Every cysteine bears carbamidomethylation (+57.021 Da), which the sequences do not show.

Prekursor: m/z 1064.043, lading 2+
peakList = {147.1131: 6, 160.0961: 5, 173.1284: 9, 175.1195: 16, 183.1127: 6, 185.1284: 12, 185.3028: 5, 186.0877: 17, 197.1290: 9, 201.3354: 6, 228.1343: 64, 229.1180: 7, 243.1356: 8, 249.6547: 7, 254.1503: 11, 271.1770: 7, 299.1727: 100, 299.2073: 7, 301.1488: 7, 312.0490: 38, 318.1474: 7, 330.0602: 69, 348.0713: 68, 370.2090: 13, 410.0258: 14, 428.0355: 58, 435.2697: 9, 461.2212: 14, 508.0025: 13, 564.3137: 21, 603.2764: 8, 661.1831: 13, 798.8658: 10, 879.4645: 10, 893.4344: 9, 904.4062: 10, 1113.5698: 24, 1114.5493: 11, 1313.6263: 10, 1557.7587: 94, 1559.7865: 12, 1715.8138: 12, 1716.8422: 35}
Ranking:
1. INAIASPFAEYASLDELFR, probability 99%
Modifications: none; Elemental formula: C98H147N23O30; Calculated mass: 2126.0684 Da; Order not fixed by the main ion series: I1-N2, A5-S6, P7-F8, A9-E10, Y11-A12, S13-D15, L17-F18
Peak assignments:
175.12  y1
185.13  int. AI
186.09  int. NA
228.13  b2
229.12  int. LD
243.14  int. EL
271.18  a3
299.17  b3
370.21  int. NAIA
435.27  y3
564.31  y4
879.46  y7
1113.57  y9
1313.63  y11
1557.76  y13
1715.81  y15

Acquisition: Enzyme: trypsin.